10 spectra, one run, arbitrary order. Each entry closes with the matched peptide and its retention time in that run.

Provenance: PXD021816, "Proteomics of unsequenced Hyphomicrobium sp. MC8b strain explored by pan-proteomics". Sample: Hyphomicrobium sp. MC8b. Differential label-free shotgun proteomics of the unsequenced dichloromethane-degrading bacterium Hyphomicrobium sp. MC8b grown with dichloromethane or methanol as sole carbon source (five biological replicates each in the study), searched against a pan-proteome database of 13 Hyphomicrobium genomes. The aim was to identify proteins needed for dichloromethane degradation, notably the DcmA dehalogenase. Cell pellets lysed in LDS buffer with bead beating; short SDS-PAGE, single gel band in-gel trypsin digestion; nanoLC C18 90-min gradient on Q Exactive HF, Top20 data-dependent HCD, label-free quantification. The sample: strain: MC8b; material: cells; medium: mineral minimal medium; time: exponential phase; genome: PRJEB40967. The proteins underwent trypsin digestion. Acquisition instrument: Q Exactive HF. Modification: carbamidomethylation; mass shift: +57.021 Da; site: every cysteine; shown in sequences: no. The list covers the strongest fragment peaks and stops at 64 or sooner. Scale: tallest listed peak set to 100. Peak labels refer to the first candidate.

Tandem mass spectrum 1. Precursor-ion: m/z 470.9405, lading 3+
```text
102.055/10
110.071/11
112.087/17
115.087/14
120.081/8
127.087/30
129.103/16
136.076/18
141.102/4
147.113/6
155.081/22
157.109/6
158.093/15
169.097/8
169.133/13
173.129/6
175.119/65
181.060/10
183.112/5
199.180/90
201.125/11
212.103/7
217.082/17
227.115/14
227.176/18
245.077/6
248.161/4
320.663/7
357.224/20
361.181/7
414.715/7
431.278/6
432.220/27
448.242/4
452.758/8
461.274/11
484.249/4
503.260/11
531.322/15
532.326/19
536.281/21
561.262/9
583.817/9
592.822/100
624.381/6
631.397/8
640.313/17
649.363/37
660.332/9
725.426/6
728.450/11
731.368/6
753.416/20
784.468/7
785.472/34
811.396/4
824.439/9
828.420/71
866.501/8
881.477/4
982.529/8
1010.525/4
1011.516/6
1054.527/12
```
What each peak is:
y1 +R: 175.119
y3 +GE: 361.181
y4 +A: 432.220
y5 +E: 561.262
y6 +V: 660.332
y7 +A: 731.368
y8 +P: 828.420
y8(2+): 414.715
y10(2+) +SR: 536.281
y11(2+) +L: 592.822
y12(2+) +I: 649.363
b2 +II: 227.176
y1-H2O: 157.109
y1-NH3: 158.093
y8-NH3: 811.396
y9-NH3(2+): 484.249
y10-NH3: 1054.527
y11-H2O(2+): 583.817
a2: 199.180
internal PA-CO: 141.102
internal PA: 169.097
internal LS-CO: 173.129
internal LS-H2O: 183.112
internal LS: 201.125
internal LSR: 357.224
imm(E): 102.055
imm(R-NH3): 112.087
Putative IDs:
1. IILSRPAVEAGER (99%)
RT (min): 33.4

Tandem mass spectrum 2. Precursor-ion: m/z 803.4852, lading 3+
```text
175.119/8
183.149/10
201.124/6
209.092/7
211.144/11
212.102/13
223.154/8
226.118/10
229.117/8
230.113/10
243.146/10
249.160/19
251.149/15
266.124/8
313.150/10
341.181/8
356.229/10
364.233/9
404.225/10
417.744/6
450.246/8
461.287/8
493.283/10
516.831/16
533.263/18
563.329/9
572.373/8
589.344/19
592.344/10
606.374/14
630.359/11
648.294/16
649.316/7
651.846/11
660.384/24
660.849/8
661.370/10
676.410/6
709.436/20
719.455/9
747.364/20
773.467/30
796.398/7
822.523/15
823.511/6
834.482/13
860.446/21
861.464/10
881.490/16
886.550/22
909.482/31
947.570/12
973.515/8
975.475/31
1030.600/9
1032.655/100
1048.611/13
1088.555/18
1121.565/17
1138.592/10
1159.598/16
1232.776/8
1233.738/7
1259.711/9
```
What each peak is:
y5: 572.373
y6 +H: 709.436
y7 +L: 822.523
y9 +PL: 1032.655
y9(2+): 516.831
y11 +TV: 1232.776
b2 +NK: 243.146
b3 +I: 356.229
b4 +H: 493.283
b5 +I: 606.374
b6 +L: 719.455
b7 +D: 834.482
b7(2+): 417.744
b8 +L: 947.570
b9 +T: 1048.611
b2-NH3: 226.118
b5-NH3: 589.344
b9-H2O: 1030.600
b11-H2O: 1259.711
b11-H2O(2+): 630.359
internal IHI: 364.233
internal LHQA: 450.246
internal PLLH: 461.287
internal PLLHQA: 660.384
Putative IDs:
1. NKIHILDLTQTVPLLHQALLK (99%)
Probably mixed in: YITDRFLPDKAIDLVDEAASR (3+), giving y1 175.119, y4 404.225, y5 533.263, y6 648.294, y7 747.364, b6 796.398, y8 860.446, b7 909.482, y9 975.475, y10 1088.555, b9 1121.565, y11 1159.598
RT (min): 78.7

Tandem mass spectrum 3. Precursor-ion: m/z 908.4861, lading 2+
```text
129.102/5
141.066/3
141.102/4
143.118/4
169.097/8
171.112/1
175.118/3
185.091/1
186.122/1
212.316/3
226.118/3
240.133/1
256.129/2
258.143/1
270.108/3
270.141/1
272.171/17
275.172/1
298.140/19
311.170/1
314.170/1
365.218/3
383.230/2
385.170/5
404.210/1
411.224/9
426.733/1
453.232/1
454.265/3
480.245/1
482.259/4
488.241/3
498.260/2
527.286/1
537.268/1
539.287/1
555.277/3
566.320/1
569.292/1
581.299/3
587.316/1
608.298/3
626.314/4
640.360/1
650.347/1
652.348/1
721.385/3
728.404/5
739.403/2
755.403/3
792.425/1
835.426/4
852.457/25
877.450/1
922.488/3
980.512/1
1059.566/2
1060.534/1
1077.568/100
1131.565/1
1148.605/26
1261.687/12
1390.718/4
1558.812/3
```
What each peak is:
y1 +R: 175.118
y2 +P: 272.171
y7: 755.403
y8 +P: 852.457
y9 +Q: 980.512
y10 +P: 1077.568
y10(2+): 539.287
y11 +A: 1148.605
y12 +L: 1261.687
y13 +E: 1390.718
y15 +PA: 1558.812
b2 +GL: 171.112
b3 +S: 258.143
b6 +PAE: 555.277
b8 +LA: 739.403
y8-NH3: 835.426
y10-H2O: 1059.566
y10-NH3: 1060.534
y11-NH3: 1131.565
b3-H2O: 240.133
b6-H2O: 537.268
b7-H2O: 650.347
b8-H2O: 721.385
a2: 143.118
internal PA-CO: 141.102
internal PA: 169.097
internal SP: 185.091
internal PQ: 226.118
internal SPA: 256.129
internal PAE: 298.140
internal AEL: 314.170
internal SPAE: 385.170
internal PAEL: 411.224
internal PAELA: 482.259
Putative IDs:
1. GLSPAELAPQPPSVAEPR (99%)
RT (min): 61.7

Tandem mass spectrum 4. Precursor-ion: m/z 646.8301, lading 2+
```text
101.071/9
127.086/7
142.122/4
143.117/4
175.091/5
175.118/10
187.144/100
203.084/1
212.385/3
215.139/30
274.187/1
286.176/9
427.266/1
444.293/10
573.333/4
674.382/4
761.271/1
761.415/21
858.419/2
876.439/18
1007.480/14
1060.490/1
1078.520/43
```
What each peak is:
y1 +R: 175.118
y2 +V: 274.187
y4 +GL: 444.293
y5 +E: 573.333
y6 +T: 674.382
y7 +S: 761.415
y8 +D: 876.439
y9 +M: 1007.480
y10 +A: 1078.520
b2 +TI: 215.139
b3 +A: 286.176
y4-NH3: 427.266
a2: 187.144
internal AM-CO: 175.091
internal AM: 203.084
Putative IDs:
1. TIAMDSTEGLVR (99%)
RT (min): 50.4

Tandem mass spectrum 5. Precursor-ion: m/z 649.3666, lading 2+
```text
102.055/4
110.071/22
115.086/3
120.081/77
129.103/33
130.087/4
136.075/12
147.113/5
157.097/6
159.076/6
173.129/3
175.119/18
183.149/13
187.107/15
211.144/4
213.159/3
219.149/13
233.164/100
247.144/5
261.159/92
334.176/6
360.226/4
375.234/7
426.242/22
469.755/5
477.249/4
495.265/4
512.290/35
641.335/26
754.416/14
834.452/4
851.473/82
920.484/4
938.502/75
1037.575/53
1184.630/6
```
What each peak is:
y1 +R: 175.119
y3 +TV: 375.234
y4 +H: 512.290
y5 +E: 641.335
y6 +I: 754.416
y7 +P: 851.473
y7(2+): 426.242
y8 +S: 938.502
y8(2+): 469.755
y9 +V: 1037.575
y10 +F: 1184.630
b2 +IF: 261.159
b3 +V: 360.226
y4-NH3: 495.265
y7-NH3: 834.452
y8-H2O: 920.484
a2: 233.164
internal PI-CO: 183.149
internal VS: 187.107
internal PI: 211.144
internal FV-CO: 219.149
internal FV: 247.144
internal FVS: 334.176
imm(E): 102.055
imm(H): 110.071
imm(F): 120.081
Putative IDs:
1. IFVSPIEHTVR (99%)
RT (min): 41.9

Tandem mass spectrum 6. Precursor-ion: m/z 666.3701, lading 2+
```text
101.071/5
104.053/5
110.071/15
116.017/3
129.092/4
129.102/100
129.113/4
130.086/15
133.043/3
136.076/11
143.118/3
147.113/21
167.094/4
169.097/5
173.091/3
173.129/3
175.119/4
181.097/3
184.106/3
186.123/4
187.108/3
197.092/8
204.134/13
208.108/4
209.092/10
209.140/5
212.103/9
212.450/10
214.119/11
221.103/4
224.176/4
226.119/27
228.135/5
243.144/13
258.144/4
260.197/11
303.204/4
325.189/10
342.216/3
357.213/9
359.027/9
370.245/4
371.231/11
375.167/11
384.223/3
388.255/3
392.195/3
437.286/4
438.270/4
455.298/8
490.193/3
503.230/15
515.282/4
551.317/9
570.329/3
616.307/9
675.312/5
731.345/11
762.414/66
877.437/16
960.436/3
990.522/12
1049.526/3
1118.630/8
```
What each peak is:
y1 +K: 147.113
y2 +L: 260.197
y3 +Q: 388.255
y4 +Y: 551.317
y6 +PN: 762.414
y7 +D: 877.437
y8 +L: 990.522
y9 +K: 1118.630
b2 +VN: 214.119
b3 +K: 342.216
b4 +L: 455.298
b5 +D: 570.329
y1-H2O: 129.102
y1-NH3: 130.086
y3-H2O: 370.245
y3-NH3: 371.231
b2-NH3: 197.092
b3-NH3: 325.189
b4-H2O: 437.286
b4-NH3: 438.270
a2: 186.123
internal KLD: 357.213
internal PNY: 375.167
internal DPNY: 490.193
internal PNYQL: 616.307
imm(Q): 101.071
imm(Y): 136.076
Putative IDs:
1. VNKLDPNYQLK (99%)
RT (min): 29.4

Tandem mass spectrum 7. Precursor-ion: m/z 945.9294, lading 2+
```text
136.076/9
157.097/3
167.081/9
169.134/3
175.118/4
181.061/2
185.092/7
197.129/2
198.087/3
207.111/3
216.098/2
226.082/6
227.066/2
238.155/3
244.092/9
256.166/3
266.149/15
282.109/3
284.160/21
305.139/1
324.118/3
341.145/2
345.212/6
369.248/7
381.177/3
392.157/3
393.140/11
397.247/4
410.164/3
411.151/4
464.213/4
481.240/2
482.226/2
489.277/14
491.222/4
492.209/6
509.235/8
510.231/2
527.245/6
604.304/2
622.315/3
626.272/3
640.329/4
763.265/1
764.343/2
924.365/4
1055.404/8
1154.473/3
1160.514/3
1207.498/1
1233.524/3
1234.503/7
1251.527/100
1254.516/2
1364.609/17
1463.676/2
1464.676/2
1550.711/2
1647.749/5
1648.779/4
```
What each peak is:
y1 +R: 175.118
y4 +TVN: 489.277
y5 +D: 604.304
y7 +CC: 924.365
y8 +M: 1055.404
y9 +V: 1154.473
y10 +P: 1251.527
y10(2+): 626.272
y11 +I: 1364.609
y12 +V: 1463.676
y13 +S: 1550.711
y14 +P: 1647.749
b2 +QD: 244.092
b3 +P: 341.145
b5 +SV: 527.245
b6 +I: 640.329
y10-H2O: 1233.524
y10-NH3: 1234.503
b2-H2O: 226.082
b2-NH3: 227.066
b3-NH3: 324.118
b4-H2O: 410.164
b4-NH3: 411.151
b5-H2O: 509.235
b6-H2O: 622.315
a2: 216.098
internal PS-CO: 157.097
internal PS-H2O: 167.081
internal PV-CO: 169.134
internal PS: 185.092
internal PV: 197.129
internal PSV-H2O: 266.149
internal PSV: 284.160
internal PSVI: 397.247
y12 M+1: 1464.676
Putative IDs:
1. QDPSVIPVMCCDTVNR (99%)
RT (min): 62.0

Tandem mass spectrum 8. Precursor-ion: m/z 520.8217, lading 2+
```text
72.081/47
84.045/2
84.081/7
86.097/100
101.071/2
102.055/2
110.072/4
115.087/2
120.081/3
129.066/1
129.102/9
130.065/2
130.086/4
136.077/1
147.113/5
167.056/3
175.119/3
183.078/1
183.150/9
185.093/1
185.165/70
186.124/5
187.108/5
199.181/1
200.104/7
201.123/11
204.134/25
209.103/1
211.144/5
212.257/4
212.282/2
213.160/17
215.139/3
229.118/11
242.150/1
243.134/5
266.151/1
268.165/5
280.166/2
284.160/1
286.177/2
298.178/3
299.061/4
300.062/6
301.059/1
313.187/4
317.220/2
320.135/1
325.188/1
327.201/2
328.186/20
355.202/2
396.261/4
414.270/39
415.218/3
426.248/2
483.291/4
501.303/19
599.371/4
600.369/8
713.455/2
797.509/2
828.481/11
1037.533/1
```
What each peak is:
y1 +K: 147.113
y2 +G: 204.134
y3 +L: 317.220
y4 +P: 414.270
y5 +S: 501.303
y6 +V: 600.369
y7 +I: 713.455
y8 +D: 828.481
b2 +VI: 213.160
b3 +D: 328.186
y1-H2O: 129.102
y1-NH3: 130.086
y2-H2O: 186.124
y2-NH3: 187.108
y4-H2O: 396.261
y5-H2O: 483.291
y5-H2O(2+): 242.150
a2: 185.165
internal PL-CO: 183.150
internal SP: 185.093
internal ID-CO: 201.123
internal PL: 211.144
internal ID: 229.118
internal VSP-H2O: 266.151
internal PLG: 268.165
internal SPL-H2O: 280.166
internal VSP: 284.160
internal SPL: 298.178
internal DIVS: 415.218
imm(V): 72.081
imm(K-NH3): 84.081
imm(L/I): 86.097
Putative IDs:
1. VIDIVSPLGK (99%)
RT (min): 60.1

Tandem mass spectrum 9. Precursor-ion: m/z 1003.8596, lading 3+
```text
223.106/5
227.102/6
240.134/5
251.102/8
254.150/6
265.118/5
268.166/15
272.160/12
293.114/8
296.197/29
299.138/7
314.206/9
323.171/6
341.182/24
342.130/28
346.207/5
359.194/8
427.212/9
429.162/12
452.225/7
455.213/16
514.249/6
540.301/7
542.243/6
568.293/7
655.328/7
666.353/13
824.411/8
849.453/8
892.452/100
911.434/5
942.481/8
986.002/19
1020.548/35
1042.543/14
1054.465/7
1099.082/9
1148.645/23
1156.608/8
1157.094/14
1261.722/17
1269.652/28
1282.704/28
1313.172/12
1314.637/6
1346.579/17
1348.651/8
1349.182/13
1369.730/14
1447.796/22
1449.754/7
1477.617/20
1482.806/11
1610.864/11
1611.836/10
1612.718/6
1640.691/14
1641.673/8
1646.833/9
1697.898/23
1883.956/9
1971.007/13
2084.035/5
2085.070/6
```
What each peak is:
y3 +NYR: 452.225
y5 +TI: 666.353
y7 +PE: 892.452
y8 +K: 1020.548
y9 +K: 1148.645
y10 +I: 1261.722
y12 +GE: 1447.796
y13 +Y: 1610.864
y14 +S: 1697.898
y14(2+): 849.453
y15 +W: 1883.956
y15(2+): 942.481
y16 +S: 1971.007
y16(2+): 986.002
y17(2+) +L: 1042.543
y18(2+) +I: 1099.082
y19(2+) +D: 1156.608
y21(2+) +PE: 1269.652
y22(2+) +S: 1313.172
b3 +ISI: 314.206
b3-H2O: 296.197
internal SY-CO: 223.106
internal PE: 227.102
internal SY: 251.102
internal SIA-H2O: 254.150
internal SIA: 272.160
internal PED: 342.130
internal SIAS: 359.194
internal SPED: 429.162
internal PEDI: 455.213
internal PEDILS: 655.328
Putative IDs:
1. ISIASPEDILSWSYGEIKKPETINYR (99%)
RT (min): 80.6

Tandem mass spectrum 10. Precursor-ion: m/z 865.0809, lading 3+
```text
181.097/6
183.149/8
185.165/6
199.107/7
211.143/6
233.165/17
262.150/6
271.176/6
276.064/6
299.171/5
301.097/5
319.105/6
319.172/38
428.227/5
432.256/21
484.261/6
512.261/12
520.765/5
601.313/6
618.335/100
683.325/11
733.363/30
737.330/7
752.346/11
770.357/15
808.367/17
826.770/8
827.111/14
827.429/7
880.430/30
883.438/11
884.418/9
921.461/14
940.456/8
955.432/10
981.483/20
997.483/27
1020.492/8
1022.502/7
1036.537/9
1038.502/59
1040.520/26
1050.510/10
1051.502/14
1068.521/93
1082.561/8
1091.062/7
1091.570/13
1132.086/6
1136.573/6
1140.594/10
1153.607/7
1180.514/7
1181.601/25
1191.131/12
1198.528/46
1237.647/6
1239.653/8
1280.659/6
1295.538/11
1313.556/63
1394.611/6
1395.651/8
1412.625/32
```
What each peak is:
y2 +SR: 262.150
y3 +G: 319.172
y4 +L: 432.256
y5 +W: 618.335
y6 +D: 733.363
y7 +F: 880.430
y8 +T: 981.483
y9 +G: 1038.502
y10 +C: 1198.528
y11 +D: 1313.556
y12 +V: 1412.625
b5: 512.261
b7 +GN: 683.325
b8 +S: 770.357
b9 +I: 883.438
b10 +G: 940.456
b11 +G: 997.483
b12 +A: 1068.521
b13 +I: 1181.601
y5-NH3: 601.313
y9-H2O: 1020.492
y10-H2O: 1180.514
y11-H2O: 1295.538
y12-H2O: 1394.611
b8-H2O: 752.346
b12-H2O: 1050.510
b12-NH3: 1051.502
a2: 233.165
a12: 1040.520
a13: 1153.607
internal DC: 276.064
internal IGGA: 299.171
internal CGT-H2O: 301.097
internal CGT: 319.105
Putative IDs:
1. FIGGHGNSIGGAIVDCGTFDWLGSR (99%)
RT (min): 79.5